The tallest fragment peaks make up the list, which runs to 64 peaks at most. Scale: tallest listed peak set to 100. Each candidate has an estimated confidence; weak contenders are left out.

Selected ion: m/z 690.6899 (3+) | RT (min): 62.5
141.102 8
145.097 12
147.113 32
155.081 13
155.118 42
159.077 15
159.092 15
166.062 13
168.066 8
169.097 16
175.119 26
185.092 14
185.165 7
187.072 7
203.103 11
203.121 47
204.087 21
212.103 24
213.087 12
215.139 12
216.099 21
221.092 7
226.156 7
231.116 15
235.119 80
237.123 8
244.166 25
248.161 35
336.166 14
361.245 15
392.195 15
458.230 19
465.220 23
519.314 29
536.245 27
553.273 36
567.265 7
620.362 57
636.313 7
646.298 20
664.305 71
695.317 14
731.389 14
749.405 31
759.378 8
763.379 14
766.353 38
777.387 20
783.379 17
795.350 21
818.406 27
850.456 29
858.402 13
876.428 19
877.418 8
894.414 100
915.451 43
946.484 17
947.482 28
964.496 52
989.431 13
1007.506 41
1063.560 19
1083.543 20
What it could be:
1. VMPHTEAQIVNTETGTLTK (confidence 0.99)
Modified residues: none
Chemical formula: C88H148N24O31S
Theoretical neutral mass: 2069.0463 Da
Precursor mass error: +0.8 ppm
Matched intensity: 55%
Cleavages seen: 13 of 18
Source protein: Medium-chain acyl-CoA ligase ACSF2, mitochondrial (ACSF2, A0A3Q2KMW6)
Measured neutral mass: 2069.048 Da
Peaks accounted for: 147.113 [y1], 159.077 [int. TG], 203.121 [a2], 215.139 [int. TL], 216.099 [int. NT], 231.116 [b2], 235.119 [int. PH], 248.161 [y2], 336.166 [int. PHT], 361.245 [y3], 519.314 [y5], 536.245 [int. PHTEA], 620.362 [y6], 664.305 [int. PHTEAQ], 695.317 [b6], 731.389 [y7-H2O], 749.405 [y7], 766.353 [b7], 850.456 [y8], 894.414 [b8], 946.484 [y9-H2O], 964.496 [y9], 1007.506 [b9], 1063.560 [y10]

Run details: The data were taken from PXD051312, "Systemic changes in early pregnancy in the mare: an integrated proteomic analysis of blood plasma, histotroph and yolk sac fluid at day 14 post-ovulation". The biological source of the sample is Equus caballus. The protein sample was treated with trypsin for digestion. Fragmentation was carried out by HCD.